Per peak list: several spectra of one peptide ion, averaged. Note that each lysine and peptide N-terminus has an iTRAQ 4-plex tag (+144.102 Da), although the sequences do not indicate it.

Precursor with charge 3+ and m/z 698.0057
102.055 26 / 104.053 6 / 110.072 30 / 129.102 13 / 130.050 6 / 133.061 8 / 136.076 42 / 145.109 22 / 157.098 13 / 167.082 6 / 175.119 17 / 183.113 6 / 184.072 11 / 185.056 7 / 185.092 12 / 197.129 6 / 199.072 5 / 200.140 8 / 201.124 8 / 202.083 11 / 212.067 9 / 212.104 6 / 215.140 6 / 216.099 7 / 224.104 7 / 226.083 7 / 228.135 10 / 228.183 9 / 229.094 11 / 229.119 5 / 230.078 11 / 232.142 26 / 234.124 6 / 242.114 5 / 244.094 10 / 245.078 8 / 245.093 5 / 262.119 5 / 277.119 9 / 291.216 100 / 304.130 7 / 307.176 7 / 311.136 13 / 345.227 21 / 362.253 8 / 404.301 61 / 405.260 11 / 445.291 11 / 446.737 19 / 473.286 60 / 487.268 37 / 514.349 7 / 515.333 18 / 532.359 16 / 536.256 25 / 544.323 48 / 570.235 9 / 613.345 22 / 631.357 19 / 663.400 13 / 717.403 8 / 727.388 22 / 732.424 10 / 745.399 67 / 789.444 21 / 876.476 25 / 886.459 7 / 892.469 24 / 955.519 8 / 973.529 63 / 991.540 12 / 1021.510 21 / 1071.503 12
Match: SIQASNFEPSGS[Phospho]MQLK
Assignment confidence: 0.95
Modifications: phosphorylation on S12
Formula: C81[13C]6H143N22[15N]2O31PS
Calculated mass: 2090.9951 Da
Stretches of unproven order: P9-S12
Matched peaks:
291.216: y1
404.301: y2
532.359: y3
663.400: y4
1071.503: y8
536.256: y8^2
232.142: b1
345.227: b2
473.286: b3
544.323: b4
631.357: b5
745.399: b6
892.469: b7
1021.510: b8
514.349: y3-H2O
515.333: y3-NH3
732.424: y5-H3PO4
789.444: y6-H3PO4
876.476: y7-H3PO4
973.529: y8-H3PO4
487.268: y8-H3PO4^2
613.345: b5-H2O
727.388: b6-H2O
445.291: a3
717.403: a6
157.098: int. PS-CO
167.082: int. PS-H2O
184.072: int. SN-H2O
185.092: int. PS
202.083: int. SN
224.104: int. PSG-H2O
234.124: int. NF-CO
242.114: int. PSG
262.119: int. NF
277.119: int. FE
102.055: imm(E)
104.053: imm(M)
145.109: tag ion

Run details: In terms of species, the sample is from Plasmodium falciparum. Fragment ions were generated by HCD.